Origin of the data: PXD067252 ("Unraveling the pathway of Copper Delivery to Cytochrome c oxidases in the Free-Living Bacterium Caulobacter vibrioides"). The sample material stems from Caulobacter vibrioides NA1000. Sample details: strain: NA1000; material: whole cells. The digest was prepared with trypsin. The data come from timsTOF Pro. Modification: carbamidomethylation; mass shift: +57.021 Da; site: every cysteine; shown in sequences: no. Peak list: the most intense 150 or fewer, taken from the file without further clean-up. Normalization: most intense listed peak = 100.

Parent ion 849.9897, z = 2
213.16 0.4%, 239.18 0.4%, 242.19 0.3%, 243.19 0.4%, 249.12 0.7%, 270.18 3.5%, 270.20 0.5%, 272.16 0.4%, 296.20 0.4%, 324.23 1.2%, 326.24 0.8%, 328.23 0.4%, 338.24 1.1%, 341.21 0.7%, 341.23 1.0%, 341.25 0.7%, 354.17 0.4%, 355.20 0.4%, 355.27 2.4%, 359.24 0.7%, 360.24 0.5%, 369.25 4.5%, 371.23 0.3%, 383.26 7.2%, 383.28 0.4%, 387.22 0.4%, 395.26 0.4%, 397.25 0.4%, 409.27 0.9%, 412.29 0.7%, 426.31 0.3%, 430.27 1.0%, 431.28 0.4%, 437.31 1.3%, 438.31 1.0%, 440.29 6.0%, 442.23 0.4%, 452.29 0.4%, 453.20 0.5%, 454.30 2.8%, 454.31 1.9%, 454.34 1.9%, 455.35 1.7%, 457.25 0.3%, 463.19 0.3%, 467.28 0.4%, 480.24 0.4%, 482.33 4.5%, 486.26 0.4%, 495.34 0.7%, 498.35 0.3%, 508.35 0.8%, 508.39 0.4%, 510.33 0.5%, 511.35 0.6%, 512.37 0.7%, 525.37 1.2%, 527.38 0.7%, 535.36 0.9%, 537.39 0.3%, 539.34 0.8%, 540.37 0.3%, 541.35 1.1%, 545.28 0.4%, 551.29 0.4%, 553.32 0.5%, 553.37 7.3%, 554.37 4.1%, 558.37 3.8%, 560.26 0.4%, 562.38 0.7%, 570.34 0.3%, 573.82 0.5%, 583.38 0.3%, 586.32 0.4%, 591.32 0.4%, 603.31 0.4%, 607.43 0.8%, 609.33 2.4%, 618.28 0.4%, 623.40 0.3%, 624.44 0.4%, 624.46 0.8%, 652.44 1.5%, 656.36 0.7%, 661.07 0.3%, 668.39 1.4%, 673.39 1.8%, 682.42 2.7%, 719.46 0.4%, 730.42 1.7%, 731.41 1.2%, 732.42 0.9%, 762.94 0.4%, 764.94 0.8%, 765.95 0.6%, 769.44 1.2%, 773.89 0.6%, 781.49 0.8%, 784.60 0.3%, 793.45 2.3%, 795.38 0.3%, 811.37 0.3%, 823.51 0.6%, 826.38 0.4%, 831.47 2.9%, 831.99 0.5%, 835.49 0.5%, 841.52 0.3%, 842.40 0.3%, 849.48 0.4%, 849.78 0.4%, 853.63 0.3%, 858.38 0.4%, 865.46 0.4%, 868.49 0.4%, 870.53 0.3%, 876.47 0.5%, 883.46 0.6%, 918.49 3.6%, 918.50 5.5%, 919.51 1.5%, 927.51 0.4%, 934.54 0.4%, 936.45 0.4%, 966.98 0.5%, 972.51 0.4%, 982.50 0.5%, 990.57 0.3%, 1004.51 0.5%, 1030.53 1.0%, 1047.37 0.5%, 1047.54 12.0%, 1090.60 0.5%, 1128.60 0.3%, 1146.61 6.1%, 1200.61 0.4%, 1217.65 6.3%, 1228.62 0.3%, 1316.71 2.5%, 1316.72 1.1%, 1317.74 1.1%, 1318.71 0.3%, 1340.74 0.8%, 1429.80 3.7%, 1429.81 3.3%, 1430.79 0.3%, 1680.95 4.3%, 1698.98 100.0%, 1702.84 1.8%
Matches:
  IGVLVAVESTGDKAALR (near certain)
Modified residues: none
Chemical formula: C74H131N21O24
Monoisotopic mass: 1697.9676 Da
Mass error: -1.6 ppm
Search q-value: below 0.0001
Protein: Elongation factor Ts (tsf, B8GWS2)
Position in protein: 170-186
Measured neutral mass: 1697.965 Da
Peak labels:
- 242.19: a3+
- 270.18: b3+
- 355.27: a4+
- 359.24: y3+
- 369.25: int. GVLV
- 383.26: b4+
- 430.27: y4+
- 454.34: a5+
- 482.33: b5+
- 535.36: b6-H2O+
- 541.35: y5-NH3+
- 553.37: b6+
- 554.37: b6+ M+1
- 558.37: y5+
- 573.82: y11++
- 609.33: y12++
- 652.44: b7+
- 656.36: y6-NH3+
- 673.39: y6+
- 730.42: y7+
- 762.94: b16++
- 764.94: y15++
- 781.49: b8+
- 793.45: y16++
- 831.47: y8+
- 918.50: y9+
- 919.51: y9+ M+1
- 1030.53: y10-NH3+
- 1047.54: y10+
- 1128.60: y11-H2O+
- 1146.61: y11+
- 1200.61: y12-NH3+
- 1217.65: y12+
- 1316.72: y13+
- 1340.74: b14+
- 1429.80: y14+
- 1698.98: parent+